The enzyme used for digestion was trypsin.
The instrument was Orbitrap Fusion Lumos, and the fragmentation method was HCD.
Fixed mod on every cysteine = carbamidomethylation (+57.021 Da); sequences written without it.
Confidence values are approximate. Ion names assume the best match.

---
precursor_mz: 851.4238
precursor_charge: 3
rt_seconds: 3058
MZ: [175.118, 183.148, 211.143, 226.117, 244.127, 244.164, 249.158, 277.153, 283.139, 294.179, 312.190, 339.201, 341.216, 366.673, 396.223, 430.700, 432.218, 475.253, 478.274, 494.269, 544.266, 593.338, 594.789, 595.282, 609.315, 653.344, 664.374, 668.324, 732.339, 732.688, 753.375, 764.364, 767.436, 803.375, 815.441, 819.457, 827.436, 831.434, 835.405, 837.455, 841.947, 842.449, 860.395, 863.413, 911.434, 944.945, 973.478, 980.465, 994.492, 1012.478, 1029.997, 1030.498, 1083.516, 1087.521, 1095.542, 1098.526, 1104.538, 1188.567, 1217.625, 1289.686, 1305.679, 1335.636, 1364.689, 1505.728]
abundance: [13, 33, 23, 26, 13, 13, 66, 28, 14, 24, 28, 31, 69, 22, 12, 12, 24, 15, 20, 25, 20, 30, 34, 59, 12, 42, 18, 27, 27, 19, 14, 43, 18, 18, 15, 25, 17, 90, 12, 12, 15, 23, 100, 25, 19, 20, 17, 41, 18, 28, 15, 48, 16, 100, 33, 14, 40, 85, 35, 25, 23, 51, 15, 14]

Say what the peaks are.
175.118 = y1 +R, 432.218 = y4 +GAE, 595.282 = y5 +Y, 732.339 = y6 +H, 366.673 = y6++, 803.375 = y7 +A, 860.395 = y8 +G, 430.700 = y8++, 973.478 = y9 +L, 1030.498 = y10 +G, 1087.521 = y11 +G, 544.266 = y11++, 1188.567 = y12 +T, 594.789 = y12++, 1335.636 = y13 +F, 668.324 = y13++, 1505.728 = y15 +GL, 753.375 = y15++, 863.413 = y17++ +GY, 944.945 = y18++ +Y, 980.465 = y19++ +A, 1029.997 = y20++ +V, 1098.526 = y21++ +H, 732.688 = y21+++, 244.127 = b2 +DK, 494.269 = b4 +IH, 593.338 = b5 +V, 664.374 = b6 +A, 827.436 = b7 +Y, 1104.538 = b10 +GYG, 1217.625 = b11 +L, 609.315 = b11++, 1364.689 = b12 +F, 226.117 = b2-H2O, 339.201 = b3-H2O

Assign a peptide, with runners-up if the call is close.
DKIHVAYGYGLFTGGLGAHYGAER
Posterior probability: 0.99
Runners-up: none